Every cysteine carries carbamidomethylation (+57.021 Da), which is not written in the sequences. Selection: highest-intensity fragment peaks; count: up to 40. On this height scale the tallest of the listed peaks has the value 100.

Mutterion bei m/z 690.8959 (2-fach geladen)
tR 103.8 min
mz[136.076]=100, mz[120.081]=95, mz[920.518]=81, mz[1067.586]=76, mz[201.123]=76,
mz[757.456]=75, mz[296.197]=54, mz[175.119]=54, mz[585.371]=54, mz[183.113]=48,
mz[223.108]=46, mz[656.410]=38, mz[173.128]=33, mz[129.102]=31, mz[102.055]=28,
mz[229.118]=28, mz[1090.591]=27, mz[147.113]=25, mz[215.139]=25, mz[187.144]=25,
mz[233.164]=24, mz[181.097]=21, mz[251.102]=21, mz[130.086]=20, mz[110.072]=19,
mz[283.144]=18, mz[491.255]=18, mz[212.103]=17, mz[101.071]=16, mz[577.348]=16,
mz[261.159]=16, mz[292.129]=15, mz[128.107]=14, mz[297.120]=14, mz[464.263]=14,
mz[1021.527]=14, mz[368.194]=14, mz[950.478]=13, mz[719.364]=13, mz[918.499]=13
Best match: VTIFYTAPTLVR
How sure: near certain, 99%
Alternative assignments: none close
Modified residues: none
Elemental formula: C66H105N15O17
Intensity explained: 65%
Bond coverage: 7 of 11
Neutral mass: 1379.777 Da
Residues whose order the peaks leave open: V1-T2, P8-V11
Peak annotations: 120.081 = imm F | 136.076 = imm Y | 173.128 = a2 | 175.119 = y1 | 183.113 = b2-18 | 187.144 = TI-28 internal | 201.123 = b2 | 215.139 = TI internal | 233.164 = IF-28 internal | 261.159 = IF internal | 296.197 = b3-18 | 585.371 = y5 | 656.410 = y6 | 757.456 = y7 | 920.518 = y8 | 1067.586 = y9

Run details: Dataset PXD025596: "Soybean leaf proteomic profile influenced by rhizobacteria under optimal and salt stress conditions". Sample from Glycine max. Leaf protein extracted with a plant total protein kit after methanol/acetone washes, tryptic digestion, shotgun LC-MS/MS on Orbitrap, Mascot search against soybean RefSeq. Experimental condition: material: leaf; setting: growth chamber, vermiculite; time: 28 days after planting. The digest was prepared with trypsin. The peptides were measured on Q Exactive HF.